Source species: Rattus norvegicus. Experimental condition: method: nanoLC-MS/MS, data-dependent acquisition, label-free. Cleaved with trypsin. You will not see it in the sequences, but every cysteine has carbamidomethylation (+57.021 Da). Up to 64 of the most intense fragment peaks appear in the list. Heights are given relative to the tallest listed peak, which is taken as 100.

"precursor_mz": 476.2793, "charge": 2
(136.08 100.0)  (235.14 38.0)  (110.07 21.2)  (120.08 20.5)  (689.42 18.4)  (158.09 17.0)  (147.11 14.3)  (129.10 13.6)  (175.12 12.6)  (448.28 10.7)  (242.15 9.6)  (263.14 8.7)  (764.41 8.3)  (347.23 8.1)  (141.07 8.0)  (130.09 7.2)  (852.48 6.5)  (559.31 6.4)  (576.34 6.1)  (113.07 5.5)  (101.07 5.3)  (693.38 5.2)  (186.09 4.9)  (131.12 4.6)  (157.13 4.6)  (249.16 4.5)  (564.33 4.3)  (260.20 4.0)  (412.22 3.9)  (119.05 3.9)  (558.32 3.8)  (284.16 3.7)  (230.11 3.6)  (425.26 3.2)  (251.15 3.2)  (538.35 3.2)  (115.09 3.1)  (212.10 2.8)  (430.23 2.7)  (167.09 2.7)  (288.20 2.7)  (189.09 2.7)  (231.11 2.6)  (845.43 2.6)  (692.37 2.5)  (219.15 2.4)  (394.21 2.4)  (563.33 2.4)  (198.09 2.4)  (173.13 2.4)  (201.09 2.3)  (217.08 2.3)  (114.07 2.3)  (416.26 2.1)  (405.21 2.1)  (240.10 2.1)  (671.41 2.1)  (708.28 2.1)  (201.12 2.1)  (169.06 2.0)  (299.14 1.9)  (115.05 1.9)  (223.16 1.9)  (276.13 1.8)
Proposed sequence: VYLQTSLK
Assignment confidence: almost certain
Other candidates: none close
Modifications: none; Elemental formula: C44H74N10O13; Monoisotopic mass: 950.5437 Da; Bonds covered: 7 of 7; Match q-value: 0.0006; Observed mass: 950.544 Da; Order taken from the database: none
Matched peaks: imm. Q 101.07 | y(1)-H2O 129.10 | y(1)-NH3 130.09 | imm. Y 136.08 | y(1) 147.11 | internal-SL-CO 173.13 | internal-TS 189.09 | internal-SL 201.12 | internal-QT-H2O 212.10 | internal-QT 230.11 | a(2) 235.14 | internal-LQ 242.15 | y(2) 260.20 | b(2) 263.14 | y(3) 347.23 | internal-YLQ 405.21 | internal-LQTS 430.23 | y(4) 448.28 | y(5)-H2O 558.32 | y(5)-NH3 559.31 | y(5) 576.34 | y(6)-H2O 671.41 | y(6) 689.42 | y(7) 852.48